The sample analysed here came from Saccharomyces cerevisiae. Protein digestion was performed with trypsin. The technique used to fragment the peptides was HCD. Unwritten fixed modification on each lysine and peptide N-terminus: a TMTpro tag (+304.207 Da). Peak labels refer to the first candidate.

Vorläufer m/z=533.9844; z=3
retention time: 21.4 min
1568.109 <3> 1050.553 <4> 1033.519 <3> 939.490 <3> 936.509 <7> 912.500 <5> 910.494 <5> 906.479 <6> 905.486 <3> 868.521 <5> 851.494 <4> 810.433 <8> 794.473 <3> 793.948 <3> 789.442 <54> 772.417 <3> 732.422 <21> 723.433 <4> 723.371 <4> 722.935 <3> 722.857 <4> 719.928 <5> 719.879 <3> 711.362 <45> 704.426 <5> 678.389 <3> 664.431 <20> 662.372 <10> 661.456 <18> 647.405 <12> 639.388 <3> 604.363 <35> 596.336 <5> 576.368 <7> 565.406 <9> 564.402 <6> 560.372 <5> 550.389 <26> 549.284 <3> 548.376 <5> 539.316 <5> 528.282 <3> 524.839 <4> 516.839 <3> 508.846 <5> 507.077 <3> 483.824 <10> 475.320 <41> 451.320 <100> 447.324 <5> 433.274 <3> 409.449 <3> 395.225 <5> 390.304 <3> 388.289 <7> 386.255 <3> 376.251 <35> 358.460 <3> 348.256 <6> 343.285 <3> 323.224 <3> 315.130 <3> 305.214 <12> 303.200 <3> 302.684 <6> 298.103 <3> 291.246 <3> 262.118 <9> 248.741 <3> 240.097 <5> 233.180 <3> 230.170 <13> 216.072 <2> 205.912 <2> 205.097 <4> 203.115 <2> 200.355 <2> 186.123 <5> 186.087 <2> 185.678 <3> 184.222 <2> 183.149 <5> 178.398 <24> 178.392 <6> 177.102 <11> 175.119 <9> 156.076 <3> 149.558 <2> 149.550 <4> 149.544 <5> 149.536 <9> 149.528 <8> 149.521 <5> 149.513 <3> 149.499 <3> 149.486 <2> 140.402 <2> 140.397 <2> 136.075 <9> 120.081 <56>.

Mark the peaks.
* 120.081 = imm F
* 177.102 = int(GF-CO)
* 186.087 = int(QG)
* 205.097 = int(GF)
* 262.118 = int(FN)
* 305.214 = tag ion
* 315.130 = int(EQG)
* 348.256 = a(1)
* 376.251 = b(1)
* 447.324 = a(2)
* 451.320 = y(1)
* 475.320 = b(2)
* 550.389 = y(2)
* 576.368 = a(3)
* 604.363 = b(3)
* 647.405 = y(3)-NH3
* 664.431 = y(3)
* 704.426 = a(4)
* 732.422 = b(4)
* 772.417 = b(5)-NH3
* 789.442 = b(5)
* 794.473 = y(4)-NH3
* 851.494 = y(5)-NH3
* 868.521 = y(5)
* 936.509 = b(6)
* 1033.519 = b(7)-NH3
* 1050.553 = b(7)

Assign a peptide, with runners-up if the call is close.
AVEQGFNVK [0.99]